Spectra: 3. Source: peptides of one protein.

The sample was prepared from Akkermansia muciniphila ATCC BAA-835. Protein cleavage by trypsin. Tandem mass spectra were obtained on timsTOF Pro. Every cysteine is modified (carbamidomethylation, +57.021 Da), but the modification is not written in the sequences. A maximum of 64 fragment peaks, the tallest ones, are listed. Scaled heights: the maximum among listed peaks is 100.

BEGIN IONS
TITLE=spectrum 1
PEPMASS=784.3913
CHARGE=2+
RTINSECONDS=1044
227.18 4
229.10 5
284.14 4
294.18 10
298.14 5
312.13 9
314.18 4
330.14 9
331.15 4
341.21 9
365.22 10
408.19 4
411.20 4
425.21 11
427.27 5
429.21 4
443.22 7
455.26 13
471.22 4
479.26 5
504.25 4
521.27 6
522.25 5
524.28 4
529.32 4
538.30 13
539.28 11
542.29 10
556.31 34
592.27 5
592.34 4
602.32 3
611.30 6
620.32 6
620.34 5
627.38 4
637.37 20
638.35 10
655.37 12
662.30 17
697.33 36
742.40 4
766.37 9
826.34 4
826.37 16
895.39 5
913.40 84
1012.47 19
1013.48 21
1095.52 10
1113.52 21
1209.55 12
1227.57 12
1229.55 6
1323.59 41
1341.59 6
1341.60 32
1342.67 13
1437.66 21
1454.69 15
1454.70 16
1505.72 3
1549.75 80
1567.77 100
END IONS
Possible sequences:
1. ILNNTVSESMNAFK (confidence 0.99)
Interpreted peaks: 227.18 -> b2 | 294.18 -> y2 | 341.21 -> b3 | 365.22 -> y3 | 427.27 -> a4 | 429.21 -> int. NNTV | 443.22 -> int. LNNT | 455.26 -> b4 | 479.26 -> y4 | 538.30 -> b5-H2O | 539.28 -> b5-NH3 | 556.31 -> b5 | 627.38 -> a6 | 637.37 -> b6-H2O | 638.35 -> b6-NH3 | 655.37 -> b6 | 662.30 -> y12-H2O++ | 697.33 -> y6 | 742.40 -> b7 | 826.37 -> y7 | 895.39 -> y8-H2O | 913.40 -> y8 | 1012.47 -> y9 | 1013.48 -> y9 isotope | 1095.52 -> y10-H2O | 1113.52 -> y10 | 1209.55 -> y11-H2O | 1227.57 -> y11 | 1323.59 -> y12-H2O | 1341.60 -> y12 | 1437.66 -> y13-NH3 | 1454.70 -> y13 | 1567.77 -> prec

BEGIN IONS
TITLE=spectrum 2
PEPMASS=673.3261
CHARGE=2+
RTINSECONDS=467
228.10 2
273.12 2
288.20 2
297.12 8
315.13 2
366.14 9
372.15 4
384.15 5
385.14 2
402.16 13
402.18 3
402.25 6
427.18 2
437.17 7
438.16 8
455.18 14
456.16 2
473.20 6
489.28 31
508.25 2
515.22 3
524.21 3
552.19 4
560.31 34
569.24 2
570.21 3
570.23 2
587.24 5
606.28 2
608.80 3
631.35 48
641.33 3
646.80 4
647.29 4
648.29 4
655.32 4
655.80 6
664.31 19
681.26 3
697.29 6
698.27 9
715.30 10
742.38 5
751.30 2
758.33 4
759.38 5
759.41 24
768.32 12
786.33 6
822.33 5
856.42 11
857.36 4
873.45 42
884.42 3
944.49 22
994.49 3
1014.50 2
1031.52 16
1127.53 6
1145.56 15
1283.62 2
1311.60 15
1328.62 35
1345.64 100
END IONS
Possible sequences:
1. EANSANQAASNIR (confidence 0.99)
Interpreted peaks: 273.12 -> int. ANS | 288.20 -> y2 | 297.12 -> b3-H2O | 315.13 -> b3 | 384.15 -> b4-H2O | 402.16 -> b4 | 402.25 -> y3 | 455.18 -> b5-H2O | 473.20 -> b5 | 489.28 -> y4 | 560.31 -> y5 | 570.21 -> b6-NH3 | 587.24 -> b6 | 608.80 -> y12++ | 631.35 -> y6 | 664.31 -> prec-H2O++ | 697.29 -> b7-H2O | 698.27 -> b7-NH3 | 715.30 -> b7 | 742.38 -> y7-NH3 | 759.41 -> y7 | 768.32 -> b8-H2O | 786.33 -> b8 | 856.42 -> y8-NH3 | 857.36 -> b9 | 873.45 -> y8 | 944.49 -> y9 | 1014.50 -> y10-NH3 | 1031.52 -> y10 | 1145.56 -> y11 | 1345.64 -> prec

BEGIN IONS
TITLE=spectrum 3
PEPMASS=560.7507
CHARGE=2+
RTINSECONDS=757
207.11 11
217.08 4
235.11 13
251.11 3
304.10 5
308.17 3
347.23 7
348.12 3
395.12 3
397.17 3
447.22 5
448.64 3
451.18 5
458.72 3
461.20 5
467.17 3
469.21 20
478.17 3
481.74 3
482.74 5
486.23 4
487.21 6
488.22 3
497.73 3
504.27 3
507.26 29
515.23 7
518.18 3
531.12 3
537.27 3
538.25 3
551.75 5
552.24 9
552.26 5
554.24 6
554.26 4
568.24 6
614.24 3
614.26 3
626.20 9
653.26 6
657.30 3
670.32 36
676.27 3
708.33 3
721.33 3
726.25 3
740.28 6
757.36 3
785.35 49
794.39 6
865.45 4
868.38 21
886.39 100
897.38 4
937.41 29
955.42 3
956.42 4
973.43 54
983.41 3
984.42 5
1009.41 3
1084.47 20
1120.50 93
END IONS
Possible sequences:
1. FSTDYCISK (confidence 0.99)
Interpreted peaks: 207.11 -> a2 | 235.11 -> b2 | 347.23 -> y3 | 451.18 -> b4 | 467.17 -> int. STDY | 487.21 -> y8++ | 507.26 -> y4 | 551.75 -> prec-H2O++ | 552.24 -> prec-NH3++ | 614.24 -> b5 | 670.32 -> y5 | 785.35 -> y6 | 868.38 -> y7-H2O | 886.39 -> y7 | 955.42 -> y8-H2O | 956.42 -> y8-NH3 | 973.43 -> y8 | 1120.50 -> prec

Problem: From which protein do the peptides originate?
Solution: YD repeat protein (Amuc_2152, B2UPT2).